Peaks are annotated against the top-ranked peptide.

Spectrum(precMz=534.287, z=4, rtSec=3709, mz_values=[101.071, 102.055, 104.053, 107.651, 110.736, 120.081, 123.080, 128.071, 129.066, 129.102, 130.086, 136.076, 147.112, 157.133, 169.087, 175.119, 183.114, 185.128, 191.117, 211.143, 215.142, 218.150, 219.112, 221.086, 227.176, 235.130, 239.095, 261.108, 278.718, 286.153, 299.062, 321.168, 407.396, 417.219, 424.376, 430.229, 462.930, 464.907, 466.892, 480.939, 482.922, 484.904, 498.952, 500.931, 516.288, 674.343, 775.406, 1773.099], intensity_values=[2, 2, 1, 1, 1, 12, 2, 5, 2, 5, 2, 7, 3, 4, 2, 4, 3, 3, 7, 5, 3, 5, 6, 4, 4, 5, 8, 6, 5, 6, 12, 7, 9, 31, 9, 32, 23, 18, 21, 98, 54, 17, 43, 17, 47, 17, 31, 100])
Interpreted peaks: 147.112 y1, 218.150 y2, 430.229 y4, 775.406 y7, 219.112 b2, 129.102 y1-H2O, 130.086 y1-NH3, 191.117 a2, 101.071 Q immonium, 102.055 E immonium, 104.053 M immonium, 120.081 F immonium
Best candidate: AFLALAEASQFPITMLPDAK - probable, 90%
Modifications: none; Chemical formula: C99H156N22O28S; Monoisotopic mass: 2133.1180 Da; Explained intensity: 15%; Bond coverage: 5 of 19; Protein: pyruvate decarboxylase (PPAR00522_LOCUS19080, A0A7S0VED7); Observed mass: 2133.119 Da

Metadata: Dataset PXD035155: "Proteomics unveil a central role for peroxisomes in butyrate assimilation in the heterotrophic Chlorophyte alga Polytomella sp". Taxon: Polytomella sp. SAG 198.80. Recorded for this sample: strain: SAG 198.80; material: cells; medium: HAP medium with acetate (1 gC/L); time: exponential growth phase. Enzyme: trypsin. MS used: Q Exactive HF.